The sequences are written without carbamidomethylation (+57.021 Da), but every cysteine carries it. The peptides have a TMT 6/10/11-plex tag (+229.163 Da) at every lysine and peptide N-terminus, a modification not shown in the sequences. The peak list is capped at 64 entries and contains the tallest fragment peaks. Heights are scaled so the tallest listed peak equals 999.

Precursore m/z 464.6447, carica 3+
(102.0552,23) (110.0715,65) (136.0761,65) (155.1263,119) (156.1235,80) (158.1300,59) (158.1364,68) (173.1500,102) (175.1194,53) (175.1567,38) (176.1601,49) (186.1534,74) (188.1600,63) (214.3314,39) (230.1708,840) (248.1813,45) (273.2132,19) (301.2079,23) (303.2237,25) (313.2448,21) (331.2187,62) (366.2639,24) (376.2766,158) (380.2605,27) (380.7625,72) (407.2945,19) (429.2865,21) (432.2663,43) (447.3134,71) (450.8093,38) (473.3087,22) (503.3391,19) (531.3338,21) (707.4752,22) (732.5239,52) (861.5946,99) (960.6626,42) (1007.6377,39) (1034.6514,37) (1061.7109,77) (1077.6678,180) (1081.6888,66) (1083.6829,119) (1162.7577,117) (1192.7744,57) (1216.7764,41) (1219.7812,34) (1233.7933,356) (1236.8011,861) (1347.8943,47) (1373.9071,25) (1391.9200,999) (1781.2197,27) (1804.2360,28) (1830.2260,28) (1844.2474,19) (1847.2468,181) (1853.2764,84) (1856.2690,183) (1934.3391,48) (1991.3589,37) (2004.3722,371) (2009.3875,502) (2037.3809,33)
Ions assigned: 230.1708 = intact tag; 303.2237 = a1; 331.2187 = b1; 376.2766 = y1; 432.2663 = b2; 447.3134 = y2; 473.3087 = b5^2; 503.3391 = a3; 531.3338 = b3; 861.5946 = y4; 960.6626 = y5; 1061.7109 = y6; 1391.9200 = precursor
Interpretation: TTVGKAK (90%)
Modifications: only the fixed ones | Chemical formula: C54[13C]12H117N12[15N]3O16 | Monoisotopic mass: 1390.9116 Da | Cleavages seen: 5 of 6 | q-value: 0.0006 | Measured neutral mass: 1390.912 Da | Order taken from the database: G4-K5

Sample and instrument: Organism: Homo sapiens. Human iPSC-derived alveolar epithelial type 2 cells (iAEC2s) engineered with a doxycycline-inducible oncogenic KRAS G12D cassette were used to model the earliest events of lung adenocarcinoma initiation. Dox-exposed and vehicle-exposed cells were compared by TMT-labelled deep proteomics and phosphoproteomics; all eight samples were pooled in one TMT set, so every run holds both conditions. Sample details: strain: iPSC line with NKX2-1 GFP and SFTPC tdTomato reporters; material: iPSC-derived alveolar epithelial type 2 cells; genotype: doxycycline-inducible KRAS G12D in AAVS1; extract: whole proteome; tmt mix: doxycycline vs vehicle. Peptides were generated by digestion with trypsin. Acquired on Q Exactive HF-X. Multiply charged fragments may be listed at their singly charged m/z, since the data were charge-deconvoluted.